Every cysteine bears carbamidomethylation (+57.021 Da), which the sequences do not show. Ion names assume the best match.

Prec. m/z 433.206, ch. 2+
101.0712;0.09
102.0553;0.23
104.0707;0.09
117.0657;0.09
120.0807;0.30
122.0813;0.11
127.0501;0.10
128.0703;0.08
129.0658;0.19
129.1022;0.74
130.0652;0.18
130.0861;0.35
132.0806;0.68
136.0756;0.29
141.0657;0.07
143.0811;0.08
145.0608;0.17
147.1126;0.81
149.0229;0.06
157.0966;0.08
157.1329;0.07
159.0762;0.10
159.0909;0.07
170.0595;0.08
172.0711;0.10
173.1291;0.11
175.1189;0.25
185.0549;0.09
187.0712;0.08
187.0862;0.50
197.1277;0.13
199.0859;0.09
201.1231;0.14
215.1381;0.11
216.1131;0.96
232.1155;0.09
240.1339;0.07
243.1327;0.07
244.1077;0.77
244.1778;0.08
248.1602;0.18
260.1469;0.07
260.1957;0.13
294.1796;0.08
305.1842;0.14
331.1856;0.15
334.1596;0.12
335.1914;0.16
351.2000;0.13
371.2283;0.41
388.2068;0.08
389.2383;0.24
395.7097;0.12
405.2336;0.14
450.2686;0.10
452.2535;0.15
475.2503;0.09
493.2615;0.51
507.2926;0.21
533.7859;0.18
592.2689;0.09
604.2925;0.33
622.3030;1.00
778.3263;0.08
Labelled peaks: y1 +K (147.1126); y2 +T (248.1602); y3 +S (335.1914); y5 +GT (493.2615); y6 +E (622.3030); b2 +GW (244.1077); y1-H2O (129.1022); y1-NH3 (130.0861); y5-H2O (475.2503); y6-H2O (604.2925); a2 (216.1131); Imm-E (102.0553); Imm-W (159.0909)
Proposed sequence: GWEGTSTK (0.99)
Modified residues: none | Molecular formula: C37H56N10O14 | Theoretical neutral mass: 864.3977 Da | Backbone bonds with an ion: 5 of 7 | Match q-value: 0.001 | Neutral mass: 864.397 Da | Order taken from the database: G1-W2, G4-T5

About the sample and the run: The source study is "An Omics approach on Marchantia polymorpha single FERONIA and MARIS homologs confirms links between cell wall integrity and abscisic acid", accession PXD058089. The sample was obtained from Marchantia polymorpha. Recorded for this sample: run type: fraction series; material: thallus with rhizoids; pooled conditions: Tak-1, Tak-2, Mpfer-1, Mpmri-1; extract: strong cation exchange fractionation; fraction: SCX fraction 6. Enzyme used for proteolysis: trypsin. Recorded with HCD fragmentation (instrument: Q Exactive Plus).